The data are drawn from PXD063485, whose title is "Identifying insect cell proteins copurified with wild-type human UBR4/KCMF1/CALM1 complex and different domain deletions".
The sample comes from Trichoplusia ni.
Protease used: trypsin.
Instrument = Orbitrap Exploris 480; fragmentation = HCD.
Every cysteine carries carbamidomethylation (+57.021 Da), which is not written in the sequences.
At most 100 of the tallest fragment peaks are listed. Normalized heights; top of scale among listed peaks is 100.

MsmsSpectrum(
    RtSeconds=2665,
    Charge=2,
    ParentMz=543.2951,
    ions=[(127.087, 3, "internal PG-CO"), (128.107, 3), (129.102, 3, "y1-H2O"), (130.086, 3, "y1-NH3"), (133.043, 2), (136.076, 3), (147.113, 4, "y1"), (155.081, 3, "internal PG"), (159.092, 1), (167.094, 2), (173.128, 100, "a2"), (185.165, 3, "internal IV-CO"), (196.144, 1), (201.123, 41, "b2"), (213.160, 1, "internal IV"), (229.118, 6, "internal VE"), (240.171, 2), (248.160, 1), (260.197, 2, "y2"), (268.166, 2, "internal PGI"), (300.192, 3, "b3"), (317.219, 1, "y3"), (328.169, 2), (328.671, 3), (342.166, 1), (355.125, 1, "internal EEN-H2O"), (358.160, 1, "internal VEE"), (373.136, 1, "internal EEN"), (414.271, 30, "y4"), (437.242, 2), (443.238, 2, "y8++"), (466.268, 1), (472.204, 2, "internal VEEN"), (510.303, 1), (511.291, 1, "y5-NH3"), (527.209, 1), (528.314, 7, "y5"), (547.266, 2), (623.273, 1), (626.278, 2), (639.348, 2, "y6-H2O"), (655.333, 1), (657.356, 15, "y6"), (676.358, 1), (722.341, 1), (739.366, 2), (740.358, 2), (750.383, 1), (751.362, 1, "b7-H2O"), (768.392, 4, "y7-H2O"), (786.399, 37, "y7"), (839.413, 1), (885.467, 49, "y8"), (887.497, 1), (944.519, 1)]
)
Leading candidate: SIVEENPGIK (0.99)
Elemental formula: C47H80N12O17; Intensity explained: 88%; Bond coverage: 8 of 9; Protein: FACT complex subunit SSRP1 (LOC113501845, A0A7E5WEV0); Location: 566-575; Species: Trichoplusia ni; Measured neutral mass: 1084.576 Da; Stretches of unproven order: S1-I2